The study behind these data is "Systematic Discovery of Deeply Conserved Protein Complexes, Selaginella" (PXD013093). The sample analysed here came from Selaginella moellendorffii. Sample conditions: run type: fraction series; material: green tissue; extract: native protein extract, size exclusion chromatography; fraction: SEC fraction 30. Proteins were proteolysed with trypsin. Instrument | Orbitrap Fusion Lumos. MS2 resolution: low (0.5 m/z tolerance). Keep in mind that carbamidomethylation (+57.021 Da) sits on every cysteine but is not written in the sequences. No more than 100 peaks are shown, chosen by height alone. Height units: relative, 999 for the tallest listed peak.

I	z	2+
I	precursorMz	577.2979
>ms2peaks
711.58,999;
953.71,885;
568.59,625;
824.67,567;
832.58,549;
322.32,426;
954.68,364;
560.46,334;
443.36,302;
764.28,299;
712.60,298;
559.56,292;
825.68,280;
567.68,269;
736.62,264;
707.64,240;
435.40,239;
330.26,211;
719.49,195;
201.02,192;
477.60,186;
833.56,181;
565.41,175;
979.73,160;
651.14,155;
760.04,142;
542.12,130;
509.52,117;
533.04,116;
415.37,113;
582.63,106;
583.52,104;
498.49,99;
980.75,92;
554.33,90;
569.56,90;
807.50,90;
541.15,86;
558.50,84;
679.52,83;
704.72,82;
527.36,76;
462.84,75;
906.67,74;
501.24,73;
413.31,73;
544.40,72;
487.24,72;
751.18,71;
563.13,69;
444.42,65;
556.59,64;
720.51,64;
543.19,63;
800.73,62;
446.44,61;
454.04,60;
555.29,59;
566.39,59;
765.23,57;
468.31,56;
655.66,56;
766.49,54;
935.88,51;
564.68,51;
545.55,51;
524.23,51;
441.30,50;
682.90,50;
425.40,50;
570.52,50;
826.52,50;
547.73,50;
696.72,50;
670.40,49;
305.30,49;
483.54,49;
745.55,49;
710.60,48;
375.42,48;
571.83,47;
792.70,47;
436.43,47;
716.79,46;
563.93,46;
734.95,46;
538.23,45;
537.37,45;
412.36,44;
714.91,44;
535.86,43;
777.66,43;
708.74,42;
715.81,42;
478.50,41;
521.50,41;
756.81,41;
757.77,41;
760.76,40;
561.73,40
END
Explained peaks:
- 322.32: y2 +FR
- 435.40: y3 +L
- 582.63: y4 +F
- 711.58: y5 +E
- 824.67: y6 +I
- 953.71: y7 +E
- 477.60: y7++
- 542.12: y8++ +E
- 330.26: b3 +AEE
- 443.36: b4 +I
- 719.49: b6 +EF
- 832.58: b7 +L
- 979.73: b8 +F
- 305.30: y2-NH3
- 425.40: b4-H2O
- 554.33: b5-H2O
- 415.37: a4
- 568.59: p-H2O++
- 436.43: y3 13C
- 444.42: b4 13C
- 712.60: y5 13C
- 720.51: b6 13C
- 825.68: y6 13C
- 833.56: b7 13C
- 954.68: y7 13C
- 980.75: b8 13C
ID: AEEIEFLFR - confident
Mods: none; Molecular formula: C54H80N12O16; Precursor error: -0.2 ppm; Matched intensity: 54%; Cleavages seen: 8 of 8; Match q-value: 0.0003